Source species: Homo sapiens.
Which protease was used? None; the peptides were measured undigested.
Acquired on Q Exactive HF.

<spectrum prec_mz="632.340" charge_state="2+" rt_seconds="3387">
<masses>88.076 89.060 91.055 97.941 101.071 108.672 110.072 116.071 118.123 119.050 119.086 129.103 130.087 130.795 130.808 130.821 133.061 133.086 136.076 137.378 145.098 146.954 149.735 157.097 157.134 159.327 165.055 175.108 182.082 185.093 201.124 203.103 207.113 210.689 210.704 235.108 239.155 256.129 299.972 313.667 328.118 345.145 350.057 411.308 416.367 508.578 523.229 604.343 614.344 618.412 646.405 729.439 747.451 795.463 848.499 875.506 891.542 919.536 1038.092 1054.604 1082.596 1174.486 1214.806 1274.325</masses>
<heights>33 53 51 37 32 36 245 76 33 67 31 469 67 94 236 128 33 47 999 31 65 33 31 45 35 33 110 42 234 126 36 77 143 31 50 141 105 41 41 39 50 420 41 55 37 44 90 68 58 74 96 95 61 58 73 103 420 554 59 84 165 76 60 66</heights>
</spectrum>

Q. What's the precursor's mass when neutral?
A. 1262.665 Da, where the mass equals 2 times (m/z − 1.00728).

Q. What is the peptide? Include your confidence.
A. {"RFKTITTAYY": "confident"}

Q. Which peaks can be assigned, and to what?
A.
ion	m/z
Imm-Y	136.076
y1	182.082
y2	345.145
a5	618.412
b5	646.405
b6-H2O	729.439
b6	747.451
b7	848.499
a8	891.542
b8	919.536
a9	1054.604
b9	1082.596

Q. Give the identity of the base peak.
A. m/z 136.076 corresponds to Imm-Y, i.e. the immonium ion of tyrosine.